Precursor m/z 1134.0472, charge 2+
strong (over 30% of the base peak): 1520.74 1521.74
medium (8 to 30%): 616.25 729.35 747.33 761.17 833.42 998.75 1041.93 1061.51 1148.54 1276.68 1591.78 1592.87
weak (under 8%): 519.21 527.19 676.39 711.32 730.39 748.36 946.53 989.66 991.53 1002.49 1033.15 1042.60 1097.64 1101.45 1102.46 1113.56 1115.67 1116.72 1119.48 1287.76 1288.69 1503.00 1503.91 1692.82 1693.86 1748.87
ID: ALSMGDTAPFQSDIDQASSVVK - confident
Modified residues: none | Elemental formula: C96H155N25O36S | Precursor mass error: +0.5 ppm | Explained intensity: 83% | Cleavages seen: 11 of 21 | Protein match: Leucine-rich repeat-containing protein 16A (CGI_10005776, K1QCS7) | Organism: Magallana gigas | Precursor neutral mass: 2266.080 Da | Stretches of unproven order: A1-L2, M4-D6, P9-F10, D15-A17, S18-K22
Identified fragments:
1520.74  y14
1521.74  y14 M+1
1591.78  y15
729.35  b8-H2O
747.33  b8
1148.54  y11
833.42  y8
1592.87  y15 M+1
1041.93  y20 2+
1061.51  y10
1276.68  y12
761.17  y14 2+
998.75  y19 2+
1101.45  b11-H2O
1033.15  y20-H2O 2+
1692.82  y16
1119.48  b11
676.39  b7
946.53  y9
730.39  b8-H2O M+1
1693.86  y16 M+1
519.21  y5
748.36  b8 M+1
991.53  b10
1748.87  b17

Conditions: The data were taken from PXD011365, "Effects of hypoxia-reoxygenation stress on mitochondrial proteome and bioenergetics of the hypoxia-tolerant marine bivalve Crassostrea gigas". Organism: Magallana gigas. Sample conditions: material: gill mitochondria; extract: phosphoprotein-enriched mitochondrial proteins. Digestion was done with trypsin. Fragment masses are of low resolution, good to about 0.5 m/z.